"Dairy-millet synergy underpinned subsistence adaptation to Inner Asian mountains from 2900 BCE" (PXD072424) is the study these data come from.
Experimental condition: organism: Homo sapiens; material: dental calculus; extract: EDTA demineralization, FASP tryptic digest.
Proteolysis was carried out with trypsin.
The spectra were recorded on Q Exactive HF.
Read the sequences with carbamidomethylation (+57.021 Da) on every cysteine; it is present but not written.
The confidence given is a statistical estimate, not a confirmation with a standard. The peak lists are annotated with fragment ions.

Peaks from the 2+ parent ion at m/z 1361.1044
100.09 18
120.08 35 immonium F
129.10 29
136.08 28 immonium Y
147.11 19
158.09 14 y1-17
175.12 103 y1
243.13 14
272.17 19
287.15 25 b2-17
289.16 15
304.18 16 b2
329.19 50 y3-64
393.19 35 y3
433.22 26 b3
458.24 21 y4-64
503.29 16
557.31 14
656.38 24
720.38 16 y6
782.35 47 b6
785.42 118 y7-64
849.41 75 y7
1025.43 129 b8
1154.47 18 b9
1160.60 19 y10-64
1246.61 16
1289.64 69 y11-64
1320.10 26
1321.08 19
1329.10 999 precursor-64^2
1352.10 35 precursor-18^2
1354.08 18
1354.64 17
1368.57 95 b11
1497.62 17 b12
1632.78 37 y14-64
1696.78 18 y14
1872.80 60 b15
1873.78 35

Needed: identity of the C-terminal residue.
The residue is arginine (R).

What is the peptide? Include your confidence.
FREGYEQDEVDEFLDEVVEAM[Oxidation]R
Posterior probability: 99%
Other candidates: none found